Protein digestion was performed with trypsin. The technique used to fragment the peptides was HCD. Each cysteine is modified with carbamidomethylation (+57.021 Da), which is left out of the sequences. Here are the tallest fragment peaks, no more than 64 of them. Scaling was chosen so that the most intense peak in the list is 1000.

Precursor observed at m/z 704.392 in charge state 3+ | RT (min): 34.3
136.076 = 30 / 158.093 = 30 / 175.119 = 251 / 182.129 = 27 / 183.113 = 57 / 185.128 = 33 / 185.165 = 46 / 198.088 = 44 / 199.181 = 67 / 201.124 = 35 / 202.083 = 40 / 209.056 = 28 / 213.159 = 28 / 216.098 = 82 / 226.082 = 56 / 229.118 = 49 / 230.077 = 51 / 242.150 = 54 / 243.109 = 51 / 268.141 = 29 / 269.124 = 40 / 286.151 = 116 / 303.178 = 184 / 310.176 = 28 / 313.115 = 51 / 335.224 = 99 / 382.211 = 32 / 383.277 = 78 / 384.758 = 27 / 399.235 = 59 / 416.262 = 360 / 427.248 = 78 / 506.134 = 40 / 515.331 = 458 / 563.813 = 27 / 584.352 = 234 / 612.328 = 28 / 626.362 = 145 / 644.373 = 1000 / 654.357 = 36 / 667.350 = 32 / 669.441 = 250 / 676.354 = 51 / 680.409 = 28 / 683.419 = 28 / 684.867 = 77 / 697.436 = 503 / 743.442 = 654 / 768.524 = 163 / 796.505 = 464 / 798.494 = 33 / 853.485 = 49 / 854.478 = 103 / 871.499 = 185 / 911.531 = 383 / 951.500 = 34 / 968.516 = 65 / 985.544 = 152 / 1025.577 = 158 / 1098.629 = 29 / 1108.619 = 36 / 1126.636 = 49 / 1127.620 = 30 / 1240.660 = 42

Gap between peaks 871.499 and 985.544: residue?
Taking the difference yields 114.045, in agreement with asparagine (N), residue mass 114.043.

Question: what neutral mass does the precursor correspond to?
With 1.00728 as the proton mass, (m/z − 1.00728) × 3 = 2110.154 Da.

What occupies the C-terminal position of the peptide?
Arginine (R).

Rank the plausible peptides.
LIRSNLVDNTNQVEVLQR (99%)

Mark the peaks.
158.093 y1-NH3; 175.119 y1; 185.165 int(LV-CO); 198.088 int(NT-H2O); 199.181 a2; 201.124 int(VE-CO); 202.083 int(SN); 213.159 int(LV); 216.098 int(NT); 229.118 int(VE); 230.077 int(DN); 242.150 int(LQ); 243.109 int(NQ); 286.151 y2-NH3; 303.178 y2; 383.277 b3; 399.235 y3-NH3; 416.262 y3; 427.248 y7-H2O++; 515.331 y4; 563.813 b10++; 584.352 b5; 612.328 b11-NH3++; 626.362 y5-H2O; 644.373 y5; 669.441 a6; 676.354 b12-NH3++; 680.409 b6-NH3; 684.867 b12++; 697.436 b6; 743.442 y6; 796.505 b7; 853.485 y7-H2O; 854.478 y7-NH3; 871.499 y7; 911.531 b8; 968.516 y8-NH3; 985.544 y8; 1025.577 b9; 1108.619 b10-H2O; 1240.660 b11

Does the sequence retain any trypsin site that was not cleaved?
After R3; 1 in total.

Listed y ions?
y1, y2, y3, y4, y5, y6, y7 and y8.